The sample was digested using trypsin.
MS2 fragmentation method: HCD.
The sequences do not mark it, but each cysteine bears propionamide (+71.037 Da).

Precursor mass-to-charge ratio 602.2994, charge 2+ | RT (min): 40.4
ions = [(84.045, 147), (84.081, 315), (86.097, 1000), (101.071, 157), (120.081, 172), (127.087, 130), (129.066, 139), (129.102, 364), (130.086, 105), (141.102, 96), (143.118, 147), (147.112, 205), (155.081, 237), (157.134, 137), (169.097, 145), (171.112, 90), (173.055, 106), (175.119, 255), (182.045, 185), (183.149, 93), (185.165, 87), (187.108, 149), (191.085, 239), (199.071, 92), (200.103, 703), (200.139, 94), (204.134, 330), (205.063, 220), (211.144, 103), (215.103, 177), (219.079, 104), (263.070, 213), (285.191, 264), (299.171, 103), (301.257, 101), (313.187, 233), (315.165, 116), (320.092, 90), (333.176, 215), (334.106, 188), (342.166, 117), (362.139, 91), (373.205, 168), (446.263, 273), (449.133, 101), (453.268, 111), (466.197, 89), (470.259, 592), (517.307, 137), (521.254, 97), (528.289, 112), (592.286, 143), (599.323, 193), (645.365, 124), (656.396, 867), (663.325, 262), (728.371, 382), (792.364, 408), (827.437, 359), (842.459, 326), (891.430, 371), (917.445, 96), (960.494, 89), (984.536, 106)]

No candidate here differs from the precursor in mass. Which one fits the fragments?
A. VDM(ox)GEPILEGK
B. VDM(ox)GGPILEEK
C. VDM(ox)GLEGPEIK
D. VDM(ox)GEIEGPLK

Option A, VDM(ox)GEPILEGK.

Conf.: 99%
Fragment ions: 147.112 [y1]; 204.134 [y2]; 333.176 [y3]; 446.263 [y4]; 656.396 [y6]; 842.459 [y8]; 215.103 [b2]; 362.139 [b3]; 129.102 [y1-18]; 130.086 [y1-17]; 315.165 [y3-18]; 187.108 [a2]; 320.092 [internal DM(ox)G]; 334.106 [internal M(ox)GE]; 449.133 [internal DM(ox)GE]; 453.268 [internal EPIL]; 84.045 [E-18 immonium]; 84.081 [K-17 immonium]; 86.097 [L/I immonium]